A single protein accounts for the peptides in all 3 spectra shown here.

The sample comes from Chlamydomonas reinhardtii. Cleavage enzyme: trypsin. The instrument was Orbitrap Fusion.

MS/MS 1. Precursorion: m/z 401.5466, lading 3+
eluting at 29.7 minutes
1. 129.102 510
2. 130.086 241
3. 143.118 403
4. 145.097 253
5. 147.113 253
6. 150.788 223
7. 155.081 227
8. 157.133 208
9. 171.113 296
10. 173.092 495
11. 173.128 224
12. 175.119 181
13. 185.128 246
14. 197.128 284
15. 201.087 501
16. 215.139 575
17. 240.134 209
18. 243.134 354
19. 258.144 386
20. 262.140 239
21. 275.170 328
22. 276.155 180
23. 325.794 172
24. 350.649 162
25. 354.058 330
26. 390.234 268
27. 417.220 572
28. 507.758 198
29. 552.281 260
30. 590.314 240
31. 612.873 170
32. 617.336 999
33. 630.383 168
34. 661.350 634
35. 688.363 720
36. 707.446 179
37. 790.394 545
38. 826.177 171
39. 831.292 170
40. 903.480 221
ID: VAEIEAAEKDK - 0.99
Fragment matches:
mz,ion
129.10,y1-H2O
130.09,y1-NH3
143.12,a2
147.11,y1
171.11,b2
262.14,y2
390.23,y3
507.76,y9-H2O^2
552.28,y10^2
590.31,y5
661.35,y6
790.39,y7
903.48,y8

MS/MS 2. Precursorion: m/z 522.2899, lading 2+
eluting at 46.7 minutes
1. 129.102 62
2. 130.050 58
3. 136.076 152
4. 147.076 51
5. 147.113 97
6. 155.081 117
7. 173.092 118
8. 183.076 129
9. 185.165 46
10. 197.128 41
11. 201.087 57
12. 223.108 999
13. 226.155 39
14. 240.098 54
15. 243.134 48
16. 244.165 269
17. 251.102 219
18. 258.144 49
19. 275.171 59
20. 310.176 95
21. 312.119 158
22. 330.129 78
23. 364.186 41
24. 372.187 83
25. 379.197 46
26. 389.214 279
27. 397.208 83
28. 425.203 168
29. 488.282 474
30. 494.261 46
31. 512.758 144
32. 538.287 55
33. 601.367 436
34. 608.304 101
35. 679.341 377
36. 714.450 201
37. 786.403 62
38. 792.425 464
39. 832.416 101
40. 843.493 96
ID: EAELLVNQK - 0.99
Fragment matches:
mz,ion
129.10,y1-H2O
147.11,y1
173.09,a2
183.08,b2-H2O
201.09,b2
243.13,int(EL)
258.14,y2-NH3
275.17,y2
312.12,b3-H2O
330.13,b3
372.19,y3-NH3
389.21,y3
425.20,b4-H2O
488.28,y4
538.29,b5-H2O
601.37,y5
714.45,y6
843.49,y7

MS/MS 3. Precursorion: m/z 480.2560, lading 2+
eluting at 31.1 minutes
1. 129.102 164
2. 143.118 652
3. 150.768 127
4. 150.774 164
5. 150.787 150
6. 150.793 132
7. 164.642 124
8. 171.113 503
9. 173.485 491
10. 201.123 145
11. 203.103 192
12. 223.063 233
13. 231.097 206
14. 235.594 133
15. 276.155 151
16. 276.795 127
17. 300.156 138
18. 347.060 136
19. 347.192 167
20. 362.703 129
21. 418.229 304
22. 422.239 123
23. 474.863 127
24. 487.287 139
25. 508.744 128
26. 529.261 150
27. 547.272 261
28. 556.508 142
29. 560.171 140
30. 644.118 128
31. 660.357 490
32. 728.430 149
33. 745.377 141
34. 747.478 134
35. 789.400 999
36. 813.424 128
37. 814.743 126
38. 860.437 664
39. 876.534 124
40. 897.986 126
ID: VAEIEAAEK - 0.99
Fragment matches:
mz,ion
129.10,y1-H2O
143.12,a2
171.11,b2
276.16,y2
300.16,b3
347.19,y3
418.23,y4
529.26,y5-H2O
547.27,y5
660.36,y6
789.40,y7
860.44,y8

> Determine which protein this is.
CCT-beta (CHLRE_09g416750v5, A0A2K3DG23).

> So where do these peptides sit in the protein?
EAELLVNQK (108-116), VAEIEAAEK (260-268), VAEIEAAEKDK (260-270).

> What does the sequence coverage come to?
20 of the 526 residues, or 4%.